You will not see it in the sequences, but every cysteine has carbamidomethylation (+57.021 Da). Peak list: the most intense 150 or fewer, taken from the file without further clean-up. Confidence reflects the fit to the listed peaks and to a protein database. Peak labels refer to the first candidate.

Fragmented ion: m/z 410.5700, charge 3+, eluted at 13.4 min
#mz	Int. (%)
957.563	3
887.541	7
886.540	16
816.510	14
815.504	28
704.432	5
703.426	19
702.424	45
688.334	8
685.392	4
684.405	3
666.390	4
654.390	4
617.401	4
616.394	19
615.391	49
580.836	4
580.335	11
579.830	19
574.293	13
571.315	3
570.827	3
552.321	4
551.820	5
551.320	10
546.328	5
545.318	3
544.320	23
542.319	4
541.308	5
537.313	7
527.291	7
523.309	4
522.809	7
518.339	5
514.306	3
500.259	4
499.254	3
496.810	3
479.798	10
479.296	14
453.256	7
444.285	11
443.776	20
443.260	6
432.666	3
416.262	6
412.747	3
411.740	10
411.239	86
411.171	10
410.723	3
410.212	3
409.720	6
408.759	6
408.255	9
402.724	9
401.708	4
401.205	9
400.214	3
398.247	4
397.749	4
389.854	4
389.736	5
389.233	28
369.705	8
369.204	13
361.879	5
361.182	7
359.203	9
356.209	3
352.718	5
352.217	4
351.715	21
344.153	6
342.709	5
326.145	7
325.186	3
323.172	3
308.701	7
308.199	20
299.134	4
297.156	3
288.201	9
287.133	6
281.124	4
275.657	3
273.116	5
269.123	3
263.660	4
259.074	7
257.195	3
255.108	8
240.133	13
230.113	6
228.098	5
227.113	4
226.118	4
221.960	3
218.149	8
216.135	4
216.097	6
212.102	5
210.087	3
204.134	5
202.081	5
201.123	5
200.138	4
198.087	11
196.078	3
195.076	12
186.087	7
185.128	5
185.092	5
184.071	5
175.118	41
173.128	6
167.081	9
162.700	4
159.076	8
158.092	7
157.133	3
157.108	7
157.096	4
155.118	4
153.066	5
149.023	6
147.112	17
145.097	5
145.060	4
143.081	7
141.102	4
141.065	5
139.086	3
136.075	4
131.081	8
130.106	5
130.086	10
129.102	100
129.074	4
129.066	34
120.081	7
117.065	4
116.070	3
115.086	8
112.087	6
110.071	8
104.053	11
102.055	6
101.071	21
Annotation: 175.118 [y1 +R] | 518.339 [y4 +SKK] | 615.391 [y5 +P] | 308.199 [y5 2+] | 702.424 [y6 +S] | 351.715 [y6 2+] | 815.504 [y7 +L] | 408.255 [y7 2+] | 886.540 [y8 +A] | 443.776 [y8 2+] | 479.296 [y9 2+ +A] | 522.809 [y10 2+ +S] | 551.320 [y11 2+ +G] | 579.830 [y12 2+ +G] | 129.066 [b2 +AG] | 186.087 [b3 +G] | 273.116 [b4 +S] | 344.153 [b5 +A] | 157.108 [y1-H2O] | 684.405 [y6-H2O] | 685.392 [y6-NH3] | 342.709 [y6-H2O 2+] | 542.319 [y11-H2O 2+] | 570.827 [y12-H2O 2+] | 571.315 [y12-NH3 2+] | 255.108 [b4-H2O] | 326.145 [b5-H2O] | 101.071 [a2] | 158.092 [a3] | 184.071 [internal GGS-H2O] | 198.087 [internal GSA-H2O] | 202.081 [internal GGS] | 212.102 [internal SAA-H2O] | 216.097 [internal GSA] | 230.113 [internal SAA] | 287.133 [internal GSAA] | 112.087 [imm R-NH3] | 308.701 [y5 2+ M+1] | 352.217 [y6 2+ M+1] | 408.759 [y7 2+ M+1] | 479.798 [y9 2+ M+1] | 523.309 [y10 2+ M+1] | 551.820 [y11 2+ M+1] | 552.321 [y11 2+ M+2] | 580.335 [y12 2+ M+1] | 580.836 [y12 2+ M+2] | 616.394 [y5 M+1] | 617.401 [y5 M+2] | 703.426 [y6 M+1] | 704.432 [y6 M+2] | 816.510 [y7 M+1] | 887.541 [y8 M+1]
ID: AGGSAALSPSKKR, 0.99
Molecular formula: C51H92N18O17; Mass error: -0.5 ppm; Explained intensity: 44%; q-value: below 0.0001; Source protein: Histone H1.10 (H1-10, Q92522); Protein's organism: Homo sapiens; Observed mass: 1228.688 Da

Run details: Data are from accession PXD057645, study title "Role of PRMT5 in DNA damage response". Taxon: Homo sapiens. The study examines PRMT5, a symmetric arginine dimethyltransferase, and its interacting nuclear and mitochondrial proteins in human cells, and evaluates arginine methylation of these partners. Proteolysis: trypsin. How were the spectra acquired? On Orbitrap Exploris 240, using HCD.